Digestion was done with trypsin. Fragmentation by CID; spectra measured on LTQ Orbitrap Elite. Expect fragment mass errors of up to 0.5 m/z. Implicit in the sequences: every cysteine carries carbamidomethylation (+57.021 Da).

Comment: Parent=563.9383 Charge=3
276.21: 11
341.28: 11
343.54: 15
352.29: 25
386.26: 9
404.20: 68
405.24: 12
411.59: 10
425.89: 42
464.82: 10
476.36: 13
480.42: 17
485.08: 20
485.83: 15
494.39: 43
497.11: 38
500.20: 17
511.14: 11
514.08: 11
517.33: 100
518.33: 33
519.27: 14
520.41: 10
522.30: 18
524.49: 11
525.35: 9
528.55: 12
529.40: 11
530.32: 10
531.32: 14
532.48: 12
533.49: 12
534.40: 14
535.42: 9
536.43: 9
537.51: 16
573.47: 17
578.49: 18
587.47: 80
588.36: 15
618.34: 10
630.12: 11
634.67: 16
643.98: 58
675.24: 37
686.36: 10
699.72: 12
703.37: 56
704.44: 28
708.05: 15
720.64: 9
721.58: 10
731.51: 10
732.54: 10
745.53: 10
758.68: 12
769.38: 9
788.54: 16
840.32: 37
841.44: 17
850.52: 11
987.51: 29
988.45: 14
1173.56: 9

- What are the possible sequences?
  ATTHNDEAFWIQTR - 99%

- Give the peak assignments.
  276.21 = y2, 352.29 = y5^2, 404.20 = y3, 405.24 = y3 isotope, 425.89 = y6^2, 494.39 = b9^2, 517.33 = y4, 518.33 = y4 isotope, 587.47 = b10^2, 643.98 = b11^2, 686.36 = y5-NH3, 703.37 = y5, 704.44 = y5 isotope, 708.05 = b12^2, 769.38 = b7, 840.32 = b8, 841.44 = b8 isotope, 850.52 = y6, 987.51 = b9, 988.45 = b9 isotope, 1173.56 = b10

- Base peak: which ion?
  The ion y4 gives the peak at m/z 517.33; it corresponds to the last 4 residues (IQTR), charge 1+.

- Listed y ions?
  y2, y3, y4, y5 and y6.